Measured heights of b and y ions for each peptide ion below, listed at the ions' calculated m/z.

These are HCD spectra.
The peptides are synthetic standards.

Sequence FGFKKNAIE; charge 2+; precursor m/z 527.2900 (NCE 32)
148.060 : 48 = y1
205.097 : 40 = b2
261.145 : 30 = y2
351.711 : 7 = y6++
352.166 : 5 = b3
361.703 : 4 = b6++
397.221 : 29 = b7++
425.245 : 18 = y7++
453.763 : 100 = b8++
574.320 : 20 = y5
608.355 : 8 = b5
702.414 : 52 = y6
722.398 : 12 = b6
793.436 : 71 = b7
849.483 : 11 = y7
906.520 : 35 = b8

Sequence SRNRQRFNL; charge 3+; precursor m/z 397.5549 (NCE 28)
132.102 : 61 = y1
244.140 : 17 = b2
246.145 : 6 = y2
257.646 : 61 = b4++
321.675 : 22 = b5++
339.190 : 17 = y5++
358.183 : 17 = b3
399.726 : 33 = b6++
417.241 : 17 = y6++
473.260 : 56 = b7++
474.262 : 100 = y7++
530.281 : 22 = b8++
549.314 : 17 = y4
677.373 : 33 = y5

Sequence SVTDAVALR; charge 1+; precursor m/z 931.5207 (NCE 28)
175.119 : 23 = y1
288.203 : 3 = y2
359.240 : 3 = y3
403.182 : 3 = b4
458.309 : 2 = y4
474.219 : 15 = b5
529.346 : 100 = y5
573.288 : 10 = b6
644.325 : 7 = b7
745.420 : 1 = y7
757.409 : 2 = b8

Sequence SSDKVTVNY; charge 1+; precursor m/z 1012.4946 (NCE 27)
290.098 : 4 = b3
296.124 : 6 = y2
418.193 : 33 = b4
517.262 : 100 = b5
618.309 : 48 = b6
717.378 : 67 = b7
723.404 : 6 = y6
831.421 : 15 = b8
838.430 : 5 = y7

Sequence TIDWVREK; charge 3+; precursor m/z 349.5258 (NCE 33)
147.113 : 56 = y1
215.139 : 8 = b2
359.206 : 17 = y5++
416.719 : 14 = y6++
432.257 : 34 = y3
531.325 : 100 = y4
717.404 : 35 = y5
832.431 : 42 = y6

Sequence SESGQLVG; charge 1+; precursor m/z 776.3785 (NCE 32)
175.108 : 6 = y2
217.082 : 65 = b2
288.192 : 7 = y3
304.114 : 42 = b3
361.135 : 16 = b4
489.194 : 82 = b5
602.278 : 100 = b6
701.346 : 19 = b7

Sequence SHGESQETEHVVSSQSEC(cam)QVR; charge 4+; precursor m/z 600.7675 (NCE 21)
175.119 : 20 = y1
225.098 : 5 = b2
274.187 : 10 = y2
281.642 : 15 = y4++
346.163 : 10 = y5++
389.679 : 30 = y6++
402.246 : 20 = y3
453.709 : 10 = y7++
562.277 : 100 = y4
570.584 : 20 = b16+++
611.260 : 15 = b11++
613.598 : 5 = b17+++
660.794 : 45 = b12++
691.319 : 40 = y5
704.310 : 50 = b13++
747.826 : 30 = b14++
778.351 : 80 = y6
811.856 : 60 = b15++
855.372 : 20 = b16++
919.893 : 15 = b17++

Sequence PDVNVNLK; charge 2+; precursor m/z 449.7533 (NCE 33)
147.113 : 44 = y1
213.087 : 87 = b2
260.197 : 23 = y2
312.155 : 15 = b3
374.240 : 45 = y3
426.198 : 29 = b4
473.308 : 21 = y4
525.267 : 15 = b5
587.351 : 37 = y5
639.310 : 10 = b6
686.420 : 57 = y6
801.446 : 100 = y7